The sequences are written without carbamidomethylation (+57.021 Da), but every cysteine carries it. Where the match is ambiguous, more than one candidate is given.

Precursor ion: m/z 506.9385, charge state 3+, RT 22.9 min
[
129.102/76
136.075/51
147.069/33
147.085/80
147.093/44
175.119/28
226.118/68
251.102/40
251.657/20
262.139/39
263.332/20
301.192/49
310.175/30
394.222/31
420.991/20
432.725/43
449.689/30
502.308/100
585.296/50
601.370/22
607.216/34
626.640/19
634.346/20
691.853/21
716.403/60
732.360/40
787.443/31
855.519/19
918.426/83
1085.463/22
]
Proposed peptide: ERGLEFADVAQKR, probability 99%
Chemical formula: C65H107N21O21; Bonds covered: 6 of 12; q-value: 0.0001; Source protein: DoxX (MSMEI_3172, I7FDP6); Species: Mycolicibacterium smegmatis
Assigned peaks: 175.119 y1, 251.657 y4(2+), 301.192 y5(2+), 394.222 y7(2+), 502.308 y4, 585.296 b5, 601.370 y5, 716.403 y6, 732.360 b6, 787.443 y7, 918.426 b8

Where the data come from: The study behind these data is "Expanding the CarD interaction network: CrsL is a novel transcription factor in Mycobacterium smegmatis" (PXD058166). Taxon: Mycolicibacterium smegmatis. FLAG pull-downs were used to find interaction partners of the essential transcription factor CarD and of ApeB in Mycobacterium smegmatis. Eluates from CarD-FLAG, ApeB-FLAG and untagged wild-type strains were analysed at exponential and stationary growth phase, one run each. Sample conditions: material: cells; genotype: ApeB-FLAG; treatment: anhydrotetracycline induction; dose: 10 ng/mL anhydrotetracycline; time: stationary phase (24 h); medium: Middlebrook 7H9 with 0.2% glycerol and 0.05% Tween 80; extract: anti-FLAG immunoprecipitation eluate. The protease here was trypsin. MS2 spectra: HCD, acquired on Orbitrap Fusion Lumos.